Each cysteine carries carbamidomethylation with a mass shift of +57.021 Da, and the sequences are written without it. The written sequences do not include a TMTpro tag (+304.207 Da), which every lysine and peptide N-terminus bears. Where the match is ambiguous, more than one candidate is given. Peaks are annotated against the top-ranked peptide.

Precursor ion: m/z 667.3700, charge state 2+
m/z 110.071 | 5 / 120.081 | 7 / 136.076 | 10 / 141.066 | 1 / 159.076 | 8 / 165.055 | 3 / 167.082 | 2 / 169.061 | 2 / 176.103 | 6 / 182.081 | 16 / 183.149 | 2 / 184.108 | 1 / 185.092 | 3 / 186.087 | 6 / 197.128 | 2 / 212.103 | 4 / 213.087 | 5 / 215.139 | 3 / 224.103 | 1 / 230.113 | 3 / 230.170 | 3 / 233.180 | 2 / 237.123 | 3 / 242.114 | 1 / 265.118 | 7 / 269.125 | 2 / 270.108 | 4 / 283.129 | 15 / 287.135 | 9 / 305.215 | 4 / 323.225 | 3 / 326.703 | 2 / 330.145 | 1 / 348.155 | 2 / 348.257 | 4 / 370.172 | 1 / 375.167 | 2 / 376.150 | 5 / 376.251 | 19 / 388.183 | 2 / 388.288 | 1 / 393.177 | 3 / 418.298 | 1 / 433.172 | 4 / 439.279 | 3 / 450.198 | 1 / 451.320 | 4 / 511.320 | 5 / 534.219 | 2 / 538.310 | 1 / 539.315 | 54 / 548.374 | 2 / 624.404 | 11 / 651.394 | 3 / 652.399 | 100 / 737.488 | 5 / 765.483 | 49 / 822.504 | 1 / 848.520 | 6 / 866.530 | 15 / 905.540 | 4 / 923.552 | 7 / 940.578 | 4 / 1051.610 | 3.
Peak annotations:
182.081	y1 +Y
283.129	y2 +T
376.251	b1 +A
539.315	b2 +Y
652.399	b3 +I
765.483	b4 +I
866.530	b5 +T
923.552	b6 +G
1051.610	b7 +Q
265.118	y2-H2O
393.177	y3-H2O
450.198	y4-H2O
848.520	b5-H2O
905.540	b6-H2O
348.257	a1
511.320	a2
624.404	a3
737.488	a4
141.066	int. TG-H2O
159.076	int. TG
186.087	int. GQ
197.128	int. IT-H2O
212.103	int. QT-H2O
215.139	int. IT
230.113	int. QT
269.125	int. TGQ-H2O
287.135	int. TGQ
388.183	int. TGQT
136.076	Y immonium
305.215	whole tag
Candidate: AYIITGQTY (99%)
Modifications: only the fixed ones
Theoretical neutral mass: 1332.7250 Da
Bonds covered: 8 of 8
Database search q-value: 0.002
Protein's organism: Rattus norvegicus
Measured neutral mass: 1332.725 Da

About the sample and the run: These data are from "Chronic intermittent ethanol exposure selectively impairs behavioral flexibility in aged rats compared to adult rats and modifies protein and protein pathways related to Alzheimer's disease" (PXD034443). Origin (species): Rattus norvegicus. Conditions of this sample: material: hippocampus; time: aged (70 weeks old at start); tmt mix: ethanol gavage and water gavage rats; fraction: 8. Proteins were subjected to digestion with trypsin. Acquisition instrument: Q Exactive HF.